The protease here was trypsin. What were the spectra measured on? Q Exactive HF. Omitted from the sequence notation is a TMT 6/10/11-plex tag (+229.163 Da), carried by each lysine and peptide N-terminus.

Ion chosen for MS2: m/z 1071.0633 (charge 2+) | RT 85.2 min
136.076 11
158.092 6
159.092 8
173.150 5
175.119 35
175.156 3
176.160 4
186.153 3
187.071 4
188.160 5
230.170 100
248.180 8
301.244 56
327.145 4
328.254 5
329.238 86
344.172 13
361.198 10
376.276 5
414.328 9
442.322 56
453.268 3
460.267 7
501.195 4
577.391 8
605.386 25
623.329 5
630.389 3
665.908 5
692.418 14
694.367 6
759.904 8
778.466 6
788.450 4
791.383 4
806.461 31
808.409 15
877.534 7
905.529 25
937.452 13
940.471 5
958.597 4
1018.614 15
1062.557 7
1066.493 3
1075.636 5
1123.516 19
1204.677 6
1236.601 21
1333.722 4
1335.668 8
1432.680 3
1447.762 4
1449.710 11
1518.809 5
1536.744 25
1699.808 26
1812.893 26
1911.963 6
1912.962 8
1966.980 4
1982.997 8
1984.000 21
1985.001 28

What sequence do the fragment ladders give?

Precursor (2+) at m/z 1071.0633: neutral mass 2140.112 Da.

y ions, from the C-terminus, starting at water plus a proton (19.018):
y1 175.119: +156.101 = R
y2 361.198: +186.079 = W
y3 460.267: +99.069 = V
y4 623.329: +163.062 = Y
y5 694.367: +71.038 = A
y6 808.409: +114.042 = N
y7 937.452: +129.043 = E
y8 1066.493: +129.041 = E
y9 1123.516: +57.023 = G
y10 1236.601: +113.085 = L/I
y11 1335.668: +99.067 = V
y12 1449.710: +114.042 = N
y13 1536.744: +87.034 = S
y14 1699.808: +163.064 = Y
y15 1812.893: +113.085 = L/I
From: last y ion; to: whole peptide (MH+); difference: 328.23 = V with the terminal +229.16

b ladder (N-terminus first), start = proton (1.007):
b1 329.238: +328.231 = V with the terminal +229.16
b2 442.322: +113.084 = L/I
b3 605.386: +163.064 = Y
b4 692.418: +87.032 = S
b5 806.461: +114.043 = N
b6 905.529: +99.068 = V
b7 1018.614: +113.085 = L/I
b8 1075.636: +57.022 = G
b9 1204.677: +129.041 = E
b10 1333.722: +129.045 = E
b11 1447.762: +114.040 = N
b12 1518.809: +71.047 = A

With a calculated mass of 2140.116 Da, VLYSNVLGEENAYVWR is the matched peptide. The ladders do not distinguish L from I.

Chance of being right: 99%
Identified fragments: Imm-Y = 136.076, y1-NH3+ = 158.092, Imm-W = 159.092, y1+ = 175.119, internal-GE = 187.071, cleaved tag = 230.170, a1+ = 301.244, b1+ = 329.238, y2-NH3+ = 344.172, y2+ = 361.198, a2+ = 414.328, b2+ = 442.322, y3+ = 460.267, a3+ = 577.391, b3+ = 605.386, y4+ = 623.329, b4+ = 692.418, y5+ = 694.367, a5+ = 778.466, b5-H2O+ = 788.450, y6-NH3+ = 791.383, b5+ = 806.461, y6+ = 808.409, a6+ = 877.534, b6+ = 905.529, y7+ = 937.452, b7+ = 1018.614, precursor-NH3++ = 1062.557, y8+ = 1066.493, b8+ = 1075.636, y9+ = 1123.516, b9+ = 1204.677, y10+ = 1236.601, b10+ = 1333.722, y11+ = 1335.668, y12-NH3+ = 1432.680, b11+ = 1447.762, y12+ = 1449.710, b12+ = 1518.809, y13+ = 1536.744, y14+ = 1699.808, y15+ = 1812.893